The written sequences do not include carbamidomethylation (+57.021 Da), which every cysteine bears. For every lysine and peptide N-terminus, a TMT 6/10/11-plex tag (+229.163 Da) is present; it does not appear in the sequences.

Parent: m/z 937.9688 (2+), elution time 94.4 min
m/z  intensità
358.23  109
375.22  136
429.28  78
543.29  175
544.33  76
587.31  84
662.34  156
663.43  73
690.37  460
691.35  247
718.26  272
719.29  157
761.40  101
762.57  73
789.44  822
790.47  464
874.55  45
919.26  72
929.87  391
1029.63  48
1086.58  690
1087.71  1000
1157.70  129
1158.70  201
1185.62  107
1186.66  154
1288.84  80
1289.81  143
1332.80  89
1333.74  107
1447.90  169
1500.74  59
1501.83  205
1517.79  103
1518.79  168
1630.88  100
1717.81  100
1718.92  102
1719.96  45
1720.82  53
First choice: QANFVPAAEMPDEAR (99%)
Modifications: only the fixed ones
Calculated monoisotopic mass: 1873.9195 Da
Precursor error: +1.9 ppm
Cleavages seen: 8 of 14
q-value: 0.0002
Source protein: WD-40 repeat protein (PAPYR_7682, A0ABQ8UCF2)
Protein positions: 871-885
Precursor neutral mass: 1873.923 Da
Ion assignments:
b1+	358.23
y3+	375.22
b2+	429.28
b3+	543.29
b3+ 13C	544.33
y5+	587.31
a4+	662.34
b4+	690.37
b4+ 13C	691.35
y6+	718.26
y6+ 13C	719.29
a5+	761.40
b5+	789.44
b5+ 13C	790.47
p-NH3++	929.87
y10+	1086.58
b9+	1157.70
y11+	1185.62
b10+	1288.84
y12+	1332.80
b12+	1500.74
y14+	1517.79

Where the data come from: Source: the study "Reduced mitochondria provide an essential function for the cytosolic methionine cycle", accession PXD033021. In terms of species, the sample is from Paratrimastix pyriformis. Experimental condition: material: cells; tmt channels: differential centrifugation subcellular fractions (LOPIT). The enzyme used for digestion was trypsin. Spectra were acquired by CID fragmentation; the instrument was Orbitrap Fusion. Expect fragment mass errors of up to 0.5 m/z.